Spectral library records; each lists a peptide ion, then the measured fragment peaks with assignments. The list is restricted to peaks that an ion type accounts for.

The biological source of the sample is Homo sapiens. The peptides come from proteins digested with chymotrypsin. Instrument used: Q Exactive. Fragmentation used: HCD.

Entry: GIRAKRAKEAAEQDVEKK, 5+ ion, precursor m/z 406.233
129.102|68 [y1-H2O] 147.113|24 [y1] 252.163|37 [y4++] 275.207|31 [y2]
337.544|27 [b9+++] 384.905|23 [b11+++] 386.239|55 [y3-H2O] 400.218|64 [internal AKEA]
402.829|50 [precursor-NH3^5] 403.030|49 [precursor-NH3^5 M+1] 403.229|27 [precursor-NH3^5 M+2] 404.250|53 [y3]
427.918|51 [b12+++] 441.295|23 [b8++] 470.603|36 [b13+++] 508.946|100 [b14+++]
576.850|29 [b11++] 641.373|41 [b12++]
Probability: 0.99

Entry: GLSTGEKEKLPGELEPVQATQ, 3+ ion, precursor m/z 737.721
130.050|46 [y1-NH3] 143.118|14 [a2] 147.076|100 [y1] 169.133|11 [internal PV-CO]
171.113|10 [b2] 197.128|8 [internal PV] 230.113|11 [y2-H2O] 231.097|9 [y2-NH3]
248.124|63 [y2] 284.124|16 [internal PGE] 301.150|20 [y3-H2O] 319.161|8 [y3]
325.187|24 [internal PVQ] 396.224|8 [internal PVQA] 397.207|10 [internal LPGE] 429.208|7 [y4-H2O]
526.250|20 [internal PGELE] 625.330|9 [y6-H2O] 720.390|9 [b14++] 731.717|11 [precursor-H2O+++]
775.905|6 [b15-H2O++] 784.911|41 [b15++] 833.439|12 [b16++] 882.972|30 [b17++]
947.001|14 [b18++] 982.521|11 [b19++] 1025.560|7 [b10-H2O] 1043.573|19 [b10]
1568.815|16 [b15]
Probability: 0.99

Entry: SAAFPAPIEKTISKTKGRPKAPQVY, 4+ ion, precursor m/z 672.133
120.081|42 [imm F] 131.082|59 [a2] 141.102|20 [internal PA-CO] 159.076|82 [b2]
169.097|24 [internal PA] 182.081|9 [y1] 191.118|30 [internal AF-CO] 219.113|10 [internal AF]
230.113|100 [b3] 245.128|7 [internal FP] 281.150|5 [y2] 316.165|7 [internal AFP]
349.187|19 [a4] 377.182|10 [b4] 506.261|7 [y4] 644.375|8 [y17+++]
714.419|80 [y19+++] 738.098|13 [y20+++] 770.450|90 [y21+++] 819.474|20 [y22+++]
837.488|8 [y15++] 901.538|8 [y16++] 966.057|11 [y17++] 1071.126|37 [y19++]
1106.647|7 [y20++] 1155.171|13 [y21++]
Probability: 0.99

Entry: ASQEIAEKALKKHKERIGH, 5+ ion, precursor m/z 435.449
131.082|43 [a2] 159.076|42 [b2] 370.214|19 [y6++] 438.743|46 [y7++]
439.602|17 [y11+++] 482.300|31 [y12+++] 548.993|100 [y14+++] 566.840|16 [y9++]
586.688|51 [y15+++] 611.327|16 [y5] 623.382|23 [y10++] 629.702|62 [y16+++]
658.899|43 [y11++] 722.946|26 [y12++] 739.420|22 [y6] 822.985|20 [y14++]
823.488|22 [y14++ M+1]
Probability: 0.99